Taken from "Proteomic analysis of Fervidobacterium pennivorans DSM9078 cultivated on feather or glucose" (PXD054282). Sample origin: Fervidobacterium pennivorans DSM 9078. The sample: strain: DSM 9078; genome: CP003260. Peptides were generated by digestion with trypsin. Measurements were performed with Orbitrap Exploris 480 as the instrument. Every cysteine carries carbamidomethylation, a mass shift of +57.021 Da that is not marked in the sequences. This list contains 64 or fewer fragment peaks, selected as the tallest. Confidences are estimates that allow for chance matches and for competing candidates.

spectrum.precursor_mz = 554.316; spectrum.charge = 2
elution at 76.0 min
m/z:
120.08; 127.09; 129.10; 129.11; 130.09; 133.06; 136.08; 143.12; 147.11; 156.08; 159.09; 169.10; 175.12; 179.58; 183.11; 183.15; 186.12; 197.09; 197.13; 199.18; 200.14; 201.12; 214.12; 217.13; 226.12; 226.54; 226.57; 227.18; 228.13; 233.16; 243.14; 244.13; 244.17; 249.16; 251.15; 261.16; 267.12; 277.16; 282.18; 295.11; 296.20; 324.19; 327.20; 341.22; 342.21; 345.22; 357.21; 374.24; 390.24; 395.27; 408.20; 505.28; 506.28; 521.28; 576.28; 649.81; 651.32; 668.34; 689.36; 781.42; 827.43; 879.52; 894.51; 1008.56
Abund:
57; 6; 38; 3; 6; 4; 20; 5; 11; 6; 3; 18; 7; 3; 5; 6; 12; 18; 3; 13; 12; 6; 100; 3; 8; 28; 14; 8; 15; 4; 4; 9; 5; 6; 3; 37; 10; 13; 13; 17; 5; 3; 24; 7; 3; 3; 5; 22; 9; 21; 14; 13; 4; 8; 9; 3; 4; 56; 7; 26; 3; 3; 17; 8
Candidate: VNLIYMLNK (0.99)
Modified residues: none; Formula: C51H86N12O13S; Calculated mass: 1106.6158 Da; Intensity explained: 67%; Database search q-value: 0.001; Source protein: Serine-pyruvate aminotransferase/archaeal aspartate aminotransferase (Ferpe_0342, H9UAE0); Residues: 240-248; Species: Fervidobacterium pennivorans; Observed mass: 1106.617 Da; Specificity: one end was not made by the enzyme; Residues whose order the peaks leave open: none
Marked peaks: {"129.10": "y1-H2O+", "130.09": "y1-NH3+", "136.08": "immonium Y", "147.11": "y1+", "186.12": "a2+", "197.09": "b2-NH3+", "199.18": "LI-CO internal", "200.14": "NL-CO internal", "214.12": "b2+", "227.18": "LI internal", "228.13": "NL internal", "243.14": "y2-H2O+", "244.13": "y2-NH3+", "249.16": "IY-CO internal", "261.16": "y2+", "267.12": "YM-CO internal", "277.16": "IY internal", "295.11": "YM internal", "327.20": "b3+", "341.22": "NLI internal", "357.21": "y3-NH3+", "374.24": "y3+", "390.24": "LIY internal", "408.20": "IYM internal", "505.28": "y4+", "521.28": "LIYM internal", "651.32": "y5-NH3+", "668.34": "y5+", "781.42": "y6+", "894.51": "y7+", "1008.56": "y8+"}